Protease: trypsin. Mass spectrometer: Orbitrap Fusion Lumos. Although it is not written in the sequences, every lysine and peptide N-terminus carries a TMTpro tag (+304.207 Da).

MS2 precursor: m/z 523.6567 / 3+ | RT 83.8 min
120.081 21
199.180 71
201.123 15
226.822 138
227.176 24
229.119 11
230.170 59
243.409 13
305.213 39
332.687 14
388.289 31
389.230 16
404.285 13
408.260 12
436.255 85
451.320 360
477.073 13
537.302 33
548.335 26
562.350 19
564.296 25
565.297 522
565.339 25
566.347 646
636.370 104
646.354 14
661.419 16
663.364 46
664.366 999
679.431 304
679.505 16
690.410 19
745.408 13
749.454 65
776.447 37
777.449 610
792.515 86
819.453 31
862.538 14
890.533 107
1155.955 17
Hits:
- MQ[+0.9840]VILLDK, 99%
PTMs: deamidation on Q2
Chemical formula: C59[13C]14H127N11[15N]4O19S
Calculated mass: 1567.9504 Da
Mass error: -1.4 ppm
Explained intensity: 88%
Neutral mass: 1567.948 Da
Stretches of unproven order: none
Assigned peaks:
* 199.18 = int. IL-CO
* 201.12 = int. Q[+0.9840]V-CO
* 227.18 = int. IL
* 229.12 = int. Q[+0.9840]V
* 305.21 = cleaved tag
* 408.26 = a1
* 436.26 = b1
* 451.32 = y1
* 537.30 = a2
* 548.34 = y2-H2O
* 565.30 = b2
* 566.35 = y2
* 636.37 = a3
* 646.35 = b3-H2O
* 661.42 = y3-H2O
* 664.37 = b3
* 679.43 = y3
* 749.45 = a4
* 777.45 = b4
* 792.52 = y4
* 862.54 = a5
* 890.53 = b5